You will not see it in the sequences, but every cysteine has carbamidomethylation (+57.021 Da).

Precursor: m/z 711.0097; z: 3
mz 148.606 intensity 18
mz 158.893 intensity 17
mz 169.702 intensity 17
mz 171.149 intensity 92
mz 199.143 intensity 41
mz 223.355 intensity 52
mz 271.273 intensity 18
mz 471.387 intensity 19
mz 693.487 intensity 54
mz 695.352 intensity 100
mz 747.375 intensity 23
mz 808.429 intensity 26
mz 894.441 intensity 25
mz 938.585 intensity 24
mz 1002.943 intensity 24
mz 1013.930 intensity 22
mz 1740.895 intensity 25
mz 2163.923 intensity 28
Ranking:
  VVYDSQMTVDNALTNFWK 60%
Neutral mass: 2130.007 Da
Peaks accounted for: y5 (695.35), a2 (171.15), b2 (199.14), y6 (808.43)

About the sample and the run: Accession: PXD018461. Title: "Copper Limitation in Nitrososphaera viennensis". Species sampled: Nitrososphaera viennensis EN76. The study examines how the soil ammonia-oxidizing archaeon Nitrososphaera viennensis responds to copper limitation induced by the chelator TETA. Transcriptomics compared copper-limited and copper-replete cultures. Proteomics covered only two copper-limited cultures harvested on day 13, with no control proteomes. Experimental condition: strain: EN76; material: cells; treatment: copper limitation (TETA chelator); time: 13 days; extract: TRIzol protein extract. The proteins were cleaved with trypsin. The spectra were recorded on Q Exactive Plus. The software merged each recognised isotope cluster into one peak at charge 1.